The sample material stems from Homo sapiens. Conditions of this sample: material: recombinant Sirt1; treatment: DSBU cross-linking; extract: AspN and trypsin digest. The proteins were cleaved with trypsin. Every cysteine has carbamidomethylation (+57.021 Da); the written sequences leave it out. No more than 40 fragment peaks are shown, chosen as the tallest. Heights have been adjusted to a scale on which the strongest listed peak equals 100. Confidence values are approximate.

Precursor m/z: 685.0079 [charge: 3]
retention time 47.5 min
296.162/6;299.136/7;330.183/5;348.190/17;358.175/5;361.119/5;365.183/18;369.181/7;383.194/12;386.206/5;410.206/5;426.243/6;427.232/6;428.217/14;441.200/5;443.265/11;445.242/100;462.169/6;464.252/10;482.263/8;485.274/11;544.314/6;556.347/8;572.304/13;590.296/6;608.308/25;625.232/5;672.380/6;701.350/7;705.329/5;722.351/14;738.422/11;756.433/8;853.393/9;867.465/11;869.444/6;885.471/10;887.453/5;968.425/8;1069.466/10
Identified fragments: 348.190 (y3+ +SNK), 445.242 (y4+ +P), 608.308 (y5+ +Y), 722.351 (y6+ +N), 853.393 (y7+ +M), 968.425 (y8+ +D), 1069.466 (y9+ +T), 756.433 (b7+), 885.471 (b8+ +E), 330.183 (y3-H2O+), 427.232 (y4-H2O+), 428.217 (y4-NH3+), 590.296 (y5-H2O+), 705.329 (y6-NH3+), 296.162 (b3-H2O+), 383.194 (b4-H2O+), 482.263 (b5-H2O+), 738.422 (b7-H2O+), 867.465 (b8-H2O+), 299.136 (int. PSN), 361.119 (int. DMN), 386.206 (int. KQE), 443.265 (int. SVKQ), 462.169 (int. TDMN), 485.274 (int. VKQE)
Peptide call: EAISVKQEVTDMNYPSNK, 99%
Mods: none | Formula: C87H141N23O32S | Backbone bonds with an ion: 9 of 17 | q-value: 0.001 | Protein's organism: Homo sapiens | Cleavage: one end was not made by the enzyme | Order taken from the database: E1-Q7, S16-K18